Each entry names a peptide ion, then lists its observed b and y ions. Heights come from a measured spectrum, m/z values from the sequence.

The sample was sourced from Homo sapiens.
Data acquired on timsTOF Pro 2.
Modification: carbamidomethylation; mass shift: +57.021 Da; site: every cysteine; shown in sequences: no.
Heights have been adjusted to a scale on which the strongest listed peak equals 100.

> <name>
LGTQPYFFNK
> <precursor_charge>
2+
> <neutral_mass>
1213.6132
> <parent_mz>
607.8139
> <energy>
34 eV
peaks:
m/z: 261.156; Int: 69 y(2)+
m/z: 272.160; Int: 4 b(3)+
m/z: 408.224; Int: 35 y(3)+
m/z: 555.293; Int: 25 y(4)+
m/z: 718.356; Int: 20 y(5)+
m/z: 807.404; Int: 35 b(7)+
m/z: 815.409; Int: 100 y(6)+
m/z: 943.467; Int: 42 y(7)+
m/z: 954.472; Int: 21 b(8)+
m/z: 1044.515; Int: 27 y(8)+
m/z: 1068.515; Int: 41 b(9)+
m/z: 1101.536; Int: 48 y(9)+

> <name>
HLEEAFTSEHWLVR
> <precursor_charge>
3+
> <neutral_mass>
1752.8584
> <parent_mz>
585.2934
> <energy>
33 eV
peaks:
m/z: 251.150; Int: 66 b(2)+
m/z: 274.187; Int: 100 y(2)+
m/z: 355.708; Int: 27 y(5)++
m/z: 364.174; Int: 24 b(6)++
m/z: 380.193; Int: 31 b(3)+
m/z: 387.271; Int: 21 y(3)+
m/z: 414.698; Int: 40 b(7)++
m/z: 420.230; Int: 30 y(6)++
m/z: 463.746; Int: 73 y(7)++
m/z: 509.235; Int: 37 b(4)+
m/z: 514.270; Int: 40 y(8)++
m/z: 573.351; Int: 99 y(4)+
m/z: 580.273; Int: 43 b(5)+
m/z: 587.804; Int: 52 y(9)++
m/z: 591.265; Int: 64 b(10)++
m/z: 623.322; Int: 15 y(10)++
m/z: 687.844; Int: 34 y(11)++
m/z: 710.410; Int: 48 y(5)+
m/z: 727.341; Int: 56 b(6)+
m/z: 740.846; Int: 46 b(12)++
m/z: 752.365; Int: 53 y(12)++
m/z: 790.381; Int: 26 b(13)++
m/z: 808.907; Int: 60 y(13)++
m/z: 828.389; Int: 40 b(7)+
m/z: 839.452; Int: 38 y(6)+
m/z: 915.421; Int: 30 b(8)+
m/z: 926.484; Int: 24 y(7)+
m/z: 1027.532; Int: 79 y(8)+
m/z: 1044.463; Int: 18 b(9)+
m/z: 1174.600; Int: 24 y(9)+
m/z: 1245.637; Int: 32 y(10)+
m/z: 1374.680; Int: 20 y(11)+

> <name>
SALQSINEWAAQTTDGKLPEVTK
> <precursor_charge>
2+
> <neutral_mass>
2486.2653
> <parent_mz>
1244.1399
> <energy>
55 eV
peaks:
m/z: 573.324; Int: 10 y(5)+
m/z: 686.408; Int: 80 y(6)+
m/z: 714.378; Int: 66 b(7)+
m/z: 843.421; Int: 72 b(8)+
m/z: 871.525; Int: 100 y(8)+
m/z: 1087.599; Int: 60 y(10)+
m/z: 1100.537; Int: 61 b(10)+
m/z: 1188.647; Int: 77 y(11)+

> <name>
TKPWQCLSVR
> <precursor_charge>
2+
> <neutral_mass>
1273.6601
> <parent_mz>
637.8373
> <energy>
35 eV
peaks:
m/z: 361.219; Int: 63 y(3)+
m/z: 474.303; Int: 89 y(4)+
m/z: 634.334; Int: 100 y(5)+
m/z: 762.393; Int: 77 y(6)+
m/z: 914.455; Int: 56 b(7)+
m/z: 948.472; Int: 53 y(7)+
m/z: 1045.525; Int: 46 y(8)+

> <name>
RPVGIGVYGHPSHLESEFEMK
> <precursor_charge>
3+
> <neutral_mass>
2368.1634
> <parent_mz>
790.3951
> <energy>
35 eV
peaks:
m/z: 518.788; Int: 84 b(10)++
m/z: 735.902; Int: 54 b(14)++
m/z: 770.339; Int: 100 y(6)+
m/z: 899.382; Int: 30 y(7)+
m/z: 908.460; Int: 79 b(17)++
m/z: 1046.516; Int: 40 b(19)++
m/z: 1149.525; Int: 30 y(9)+